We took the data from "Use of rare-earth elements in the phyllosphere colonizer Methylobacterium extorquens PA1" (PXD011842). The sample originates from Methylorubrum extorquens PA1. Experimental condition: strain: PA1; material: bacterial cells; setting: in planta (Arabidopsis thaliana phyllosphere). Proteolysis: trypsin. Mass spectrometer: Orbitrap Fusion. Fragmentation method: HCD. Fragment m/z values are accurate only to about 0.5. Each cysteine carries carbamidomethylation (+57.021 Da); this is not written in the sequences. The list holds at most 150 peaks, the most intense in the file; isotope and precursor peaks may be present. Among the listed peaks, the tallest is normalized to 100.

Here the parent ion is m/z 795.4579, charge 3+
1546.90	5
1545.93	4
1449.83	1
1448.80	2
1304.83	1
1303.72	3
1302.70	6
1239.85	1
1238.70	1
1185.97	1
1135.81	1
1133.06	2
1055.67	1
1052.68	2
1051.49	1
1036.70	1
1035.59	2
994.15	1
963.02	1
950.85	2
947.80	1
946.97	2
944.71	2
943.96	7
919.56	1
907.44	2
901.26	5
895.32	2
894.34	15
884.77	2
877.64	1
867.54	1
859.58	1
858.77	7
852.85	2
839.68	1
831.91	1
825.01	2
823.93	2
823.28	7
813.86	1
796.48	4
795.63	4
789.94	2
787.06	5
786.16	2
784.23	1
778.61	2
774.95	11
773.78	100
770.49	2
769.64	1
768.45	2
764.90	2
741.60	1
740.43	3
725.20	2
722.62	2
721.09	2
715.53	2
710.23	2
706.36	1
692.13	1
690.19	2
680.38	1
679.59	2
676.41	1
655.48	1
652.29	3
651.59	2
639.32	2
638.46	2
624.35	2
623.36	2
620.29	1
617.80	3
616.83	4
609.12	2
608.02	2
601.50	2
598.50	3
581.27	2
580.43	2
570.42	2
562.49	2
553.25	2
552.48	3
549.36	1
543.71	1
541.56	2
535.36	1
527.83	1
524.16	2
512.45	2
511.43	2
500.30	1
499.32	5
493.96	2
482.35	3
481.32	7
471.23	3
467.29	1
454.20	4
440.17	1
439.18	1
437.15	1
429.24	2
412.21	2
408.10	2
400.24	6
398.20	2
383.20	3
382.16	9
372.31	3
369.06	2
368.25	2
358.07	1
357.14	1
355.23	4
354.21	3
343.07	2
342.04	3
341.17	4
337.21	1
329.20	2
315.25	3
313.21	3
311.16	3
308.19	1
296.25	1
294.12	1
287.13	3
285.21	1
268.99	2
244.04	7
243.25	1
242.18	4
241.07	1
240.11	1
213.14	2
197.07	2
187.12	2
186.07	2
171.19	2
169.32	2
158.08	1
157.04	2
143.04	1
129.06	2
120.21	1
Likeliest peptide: AGGTLVVAAVPPLGEGKVEGAPVAPK
Est. probability: 99%
Modified residues: none; Monoisotopic mass: 2383.3475 Da; Precursor error: +1.8 ppm; Matched intensity: 43%; Cleavages seen: 12 of 25; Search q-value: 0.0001; Source protein: Putative L,D-transpeptidase catalytic domain (YkuD) (TK0001_6043, A0A2N9AZ53); Position in protein: 207-232; Taxon: Methylorubrum extorquens; Precursor neutral mass: 2383.352 Da
Fragment annotation: 244.04 -> y2, 287.13 -> b4, 315.25 -> y3, 382.16 -> b5-H2O, 383.20 -> b5-H2O+i, 400.24 -> b5, 481.32 -> b6-H2O, 499.32 -> b6, 500.30 -> b6+i, 511.43 -> y5, 580.43 -> b7-H2O, 598.50 -> b7, 725.20 -> y15(2+), 740.43 -> b9, 741.60 -> b9+i, 768.45 -> y8, 773.78 -> y16(2+), 823.28 -> y17(2+), 858.77 -> y18(2+), 894.34 -> y19(2+), 1545.93 -> y16, 1546.90 -> y16+i